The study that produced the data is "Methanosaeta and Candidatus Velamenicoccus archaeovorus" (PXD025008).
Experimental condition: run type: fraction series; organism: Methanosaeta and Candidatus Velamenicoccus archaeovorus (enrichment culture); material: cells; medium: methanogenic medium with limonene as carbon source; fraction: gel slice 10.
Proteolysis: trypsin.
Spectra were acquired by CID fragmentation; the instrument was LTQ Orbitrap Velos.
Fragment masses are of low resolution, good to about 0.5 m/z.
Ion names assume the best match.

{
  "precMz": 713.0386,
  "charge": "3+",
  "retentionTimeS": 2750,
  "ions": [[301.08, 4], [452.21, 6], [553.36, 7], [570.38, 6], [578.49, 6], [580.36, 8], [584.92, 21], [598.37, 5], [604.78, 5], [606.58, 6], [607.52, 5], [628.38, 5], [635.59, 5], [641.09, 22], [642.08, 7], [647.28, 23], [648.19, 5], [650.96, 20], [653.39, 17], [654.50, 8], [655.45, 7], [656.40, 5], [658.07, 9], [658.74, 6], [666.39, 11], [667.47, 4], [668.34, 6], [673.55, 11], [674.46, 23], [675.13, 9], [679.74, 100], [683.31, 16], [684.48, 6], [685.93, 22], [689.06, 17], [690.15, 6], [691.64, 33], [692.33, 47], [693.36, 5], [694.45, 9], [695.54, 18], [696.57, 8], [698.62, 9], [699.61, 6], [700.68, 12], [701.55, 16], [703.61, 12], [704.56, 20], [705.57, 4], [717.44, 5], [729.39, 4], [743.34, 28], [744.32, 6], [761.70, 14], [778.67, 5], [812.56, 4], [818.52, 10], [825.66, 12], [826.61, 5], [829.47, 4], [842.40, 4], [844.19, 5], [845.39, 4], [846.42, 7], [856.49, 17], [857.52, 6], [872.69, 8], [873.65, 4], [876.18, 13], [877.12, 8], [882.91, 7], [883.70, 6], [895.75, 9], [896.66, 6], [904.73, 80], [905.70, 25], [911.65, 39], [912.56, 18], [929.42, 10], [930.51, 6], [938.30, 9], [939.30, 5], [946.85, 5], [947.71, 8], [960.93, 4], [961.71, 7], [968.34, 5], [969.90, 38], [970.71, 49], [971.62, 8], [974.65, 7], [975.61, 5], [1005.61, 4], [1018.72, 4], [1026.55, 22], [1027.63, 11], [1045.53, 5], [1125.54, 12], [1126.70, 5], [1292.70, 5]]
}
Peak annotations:
y7+: 717.44
y9+ +EK: 974.65
y10+ +A: 1045.53
y11++ +Y: 604.78
y14++ +ITV: 761.70
y15++ +Q: 825.66
y16++ +T: 876.18
y17++ +G: 904.73
y18++ +M: 969.90
y19++ +P: 1018.72
y19+++: 679.74
b7+: 729.39
b9+ +TV: 929.42
b12+ +YAE: 1292.70
y18+++ or b12++: 647.28
b9+ isotope: 930.51
y9+ isotope: 975.61
ID: TPMGTQITVYAEKPGM(ox)VIGK [99%]
PTMs: oxidation on M16; Calculated monoisotopic mass: 2136.0959 Da; Precursor neutral mass: 2136.094 Da